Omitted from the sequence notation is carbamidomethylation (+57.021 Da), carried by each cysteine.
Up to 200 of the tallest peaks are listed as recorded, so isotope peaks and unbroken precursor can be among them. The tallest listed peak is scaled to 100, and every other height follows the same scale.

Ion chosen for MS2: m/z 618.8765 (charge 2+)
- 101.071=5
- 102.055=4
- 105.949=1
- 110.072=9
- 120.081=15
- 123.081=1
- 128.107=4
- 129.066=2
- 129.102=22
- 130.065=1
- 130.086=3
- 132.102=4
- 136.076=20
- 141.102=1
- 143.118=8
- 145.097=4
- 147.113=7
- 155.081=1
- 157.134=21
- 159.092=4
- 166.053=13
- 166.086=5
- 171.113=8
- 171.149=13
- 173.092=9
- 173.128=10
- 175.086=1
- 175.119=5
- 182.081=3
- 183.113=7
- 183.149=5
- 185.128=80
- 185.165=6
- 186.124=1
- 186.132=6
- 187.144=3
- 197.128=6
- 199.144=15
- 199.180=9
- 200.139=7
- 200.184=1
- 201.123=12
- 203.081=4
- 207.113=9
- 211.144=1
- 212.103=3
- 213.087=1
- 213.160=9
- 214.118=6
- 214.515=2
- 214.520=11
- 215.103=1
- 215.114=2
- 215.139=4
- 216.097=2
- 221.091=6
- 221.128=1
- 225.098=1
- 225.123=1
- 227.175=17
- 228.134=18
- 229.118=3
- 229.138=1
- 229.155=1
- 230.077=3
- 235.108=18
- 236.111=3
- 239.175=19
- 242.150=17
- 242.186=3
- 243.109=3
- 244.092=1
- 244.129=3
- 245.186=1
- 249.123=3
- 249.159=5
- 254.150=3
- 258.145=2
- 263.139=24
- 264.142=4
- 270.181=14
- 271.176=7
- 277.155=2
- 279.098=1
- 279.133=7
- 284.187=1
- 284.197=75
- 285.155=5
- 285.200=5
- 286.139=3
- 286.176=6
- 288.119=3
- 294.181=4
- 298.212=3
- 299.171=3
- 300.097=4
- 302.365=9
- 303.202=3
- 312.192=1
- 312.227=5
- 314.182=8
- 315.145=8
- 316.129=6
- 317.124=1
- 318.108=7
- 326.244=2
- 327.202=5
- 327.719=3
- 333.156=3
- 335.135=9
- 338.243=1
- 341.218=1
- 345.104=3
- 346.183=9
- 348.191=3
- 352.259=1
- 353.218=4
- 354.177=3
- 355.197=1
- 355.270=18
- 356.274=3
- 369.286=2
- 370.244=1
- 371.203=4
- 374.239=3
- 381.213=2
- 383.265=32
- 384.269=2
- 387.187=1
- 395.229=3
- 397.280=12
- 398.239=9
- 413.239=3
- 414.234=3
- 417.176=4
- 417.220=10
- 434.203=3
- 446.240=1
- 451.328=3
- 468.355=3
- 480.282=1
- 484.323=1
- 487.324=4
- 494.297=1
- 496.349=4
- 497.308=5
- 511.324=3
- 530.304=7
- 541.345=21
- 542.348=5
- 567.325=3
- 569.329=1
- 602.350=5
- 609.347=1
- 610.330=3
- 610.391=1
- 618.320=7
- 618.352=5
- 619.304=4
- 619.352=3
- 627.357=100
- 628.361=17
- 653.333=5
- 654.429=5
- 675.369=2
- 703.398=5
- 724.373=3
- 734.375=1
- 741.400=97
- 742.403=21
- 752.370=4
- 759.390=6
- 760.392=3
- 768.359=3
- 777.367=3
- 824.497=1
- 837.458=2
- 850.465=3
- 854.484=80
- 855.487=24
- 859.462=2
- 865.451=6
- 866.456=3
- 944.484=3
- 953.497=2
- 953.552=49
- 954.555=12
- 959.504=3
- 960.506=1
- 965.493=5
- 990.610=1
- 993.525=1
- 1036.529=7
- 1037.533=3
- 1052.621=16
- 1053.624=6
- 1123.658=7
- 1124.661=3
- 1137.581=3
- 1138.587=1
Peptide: IAVVINPIAGGGR (very strong)
Mods: none | Precursor error: +2.8 ppm | Explained intensity: 57% | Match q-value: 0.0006 | Measured neutral mass: 1235.738 Da
Fragment annotation: 175.119 is y1 | 346.183 is y4 | 417.220 is y5 | 530.304 is y6 | 627.357 is y7 | 314.182 is y7^2 | 741.400 is y8 | 371.203 is y8^2 | 854.484 is y9 | 953.552 is y10 | 1052.621 is y11 | 1123.658 is y12 | 185.128 is b2 | 284.197 is b3 | 383.265 is b4 | 496.349 is b5 | 610.391 is b6 | 215.114 is y2-NH3 | 610.330 is y7-NH3 | 724.373 is y8-NH3 | 837.458 is y9-NH3 | 157.134 is a2 | 355.270 is a4 | 468.355 is a5 | 101.071 is internal-AG-CO | 129.066 is internal-AG | 143.118 is internal-AV-CO | 171.113 is internal-AV | 171.149 is internal-VV-CO | 183.149 is internal-PI-CO | 185.165 is internal-VI-CO | 199.144 is internal-VV | 200.139 is internal-IN-CO | 211.144 is internal-PI | 212.103 is internal-NP | 213.160 is internal-VI | 228.134 is internal-IN | 242.150 is internal-IAG | 243.109 is internal-AGGG | 270.181 is internal-AVV | 299.171 is internal-IAGG | 312.227 is internal-VVI | 327.202 is internal-VIN | 186.132 is b2 13C | 229.138 is internal-IN 13C | 285.200 is b3 13C | 356.274 is a4 13C | 384.269 is b4 13C | 628.361 is y7 13C | 742.403 is y8 13C | 855.487 is y9 13C | 954.555 is y10 13C | 1053.624 is y11 13C | 1124.661 is y12 13C
Probably co-isolated: VTADFTDIGGLK/2 at m/z 618.83, with 147.113 is y1 | 201.123 is b2 | 374.239 is y4 | 387.187 is b4 | 487.324 is y5 | 602.350 is y6 | 703.398 is y7 | 850.465 is y8 | 965.493 is y9 | 1036.529 is y10 | 1137.581 is y11

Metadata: Species: Legionella pneumophila. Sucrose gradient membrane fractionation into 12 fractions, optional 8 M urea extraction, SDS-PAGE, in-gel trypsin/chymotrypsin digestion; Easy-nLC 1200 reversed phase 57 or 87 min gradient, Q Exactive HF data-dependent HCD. Protein cleavage by trypsin. Fragmentation method: HCD.